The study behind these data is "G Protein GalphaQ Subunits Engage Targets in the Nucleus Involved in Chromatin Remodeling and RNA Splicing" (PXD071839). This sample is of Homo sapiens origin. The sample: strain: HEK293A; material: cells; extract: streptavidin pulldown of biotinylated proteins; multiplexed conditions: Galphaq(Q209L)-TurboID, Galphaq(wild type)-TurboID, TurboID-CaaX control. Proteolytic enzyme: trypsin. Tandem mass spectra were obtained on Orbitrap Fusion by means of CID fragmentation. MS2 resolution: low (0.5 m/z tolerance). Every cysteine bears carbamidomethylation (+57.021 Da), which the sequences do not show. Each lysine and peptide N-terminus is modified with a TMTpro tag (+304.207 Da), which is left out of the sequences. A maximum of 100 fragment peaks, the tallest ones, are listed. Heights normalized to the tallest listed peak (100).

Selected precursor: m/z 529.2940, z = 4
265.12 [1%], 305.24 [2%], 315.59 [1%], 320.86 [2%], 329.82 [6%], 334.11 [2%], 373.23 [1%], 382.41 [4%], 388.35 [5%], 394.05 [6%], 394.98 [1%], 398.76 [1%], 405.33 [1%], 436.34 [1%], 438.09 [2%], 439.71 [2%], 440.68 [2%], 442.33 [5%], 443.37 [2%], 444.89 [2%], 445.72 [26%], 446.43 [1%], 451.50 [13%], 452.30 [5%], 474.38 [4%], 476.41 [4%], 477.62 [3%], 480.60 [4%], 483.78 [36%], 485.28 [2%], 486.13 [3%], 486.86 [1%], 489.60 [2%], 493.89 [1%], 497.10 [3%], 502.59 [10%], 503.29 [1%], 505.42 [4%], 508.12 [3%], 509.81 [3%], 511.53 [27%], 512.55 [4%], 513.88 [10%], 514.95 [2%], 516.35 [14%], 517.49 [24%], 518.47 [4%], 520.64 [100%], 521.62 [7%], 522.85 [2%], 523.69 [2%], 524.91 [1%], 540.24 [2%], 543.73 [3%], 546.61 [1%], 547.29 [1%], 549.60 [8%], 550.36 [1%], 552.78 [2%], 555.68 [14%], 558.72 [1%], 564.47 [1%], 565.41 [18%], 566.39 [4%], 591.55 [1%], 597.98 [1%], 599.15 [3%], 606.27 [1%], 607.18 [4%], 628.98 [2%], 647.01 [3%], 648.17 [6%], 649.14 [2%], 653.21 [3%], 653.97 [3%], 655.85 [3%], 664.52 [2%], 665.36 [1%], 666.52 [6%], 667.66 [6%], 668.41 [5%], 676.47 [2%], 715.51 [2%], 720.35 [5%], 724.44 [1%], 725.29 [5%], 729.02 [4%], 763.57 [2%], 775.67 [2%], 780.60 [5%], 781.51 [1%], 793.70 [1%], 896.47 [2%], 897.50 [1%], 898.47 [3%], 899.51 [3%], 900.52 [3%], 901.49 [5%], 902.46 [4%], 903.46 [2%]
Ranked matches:
- HSEEDKNTNK (very strong, 99%)
Elemental formula: C71[13C]21H151N19[15N]6O30; Matched intensity: 35%; Backbone bonds with an ion: 6 of 9; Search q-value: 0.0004; Source protein: Probable JmjC domain-containing histone demethylation protein 2C (JMJD1C, Q15652); Residues: 1558-1567; Organism: Homo sapiens
Fragment assignments:
- 451.50: y1
- 565.41: y2
- 666.52: y3
- 780.60: y4
- 729.02: y7²⁺
- 442.33: b1
- 445.72: b6³⁺
- 483.78: b7³⁺
- 517.49: b8³⁺
- 555.68: b9³⁺
- 511.53: b2-H2O or b8-H2O³⁺
- 443.37: b1+i
- 452.30: y1+i
- 566.39: y2+i
- 781.51: y4+i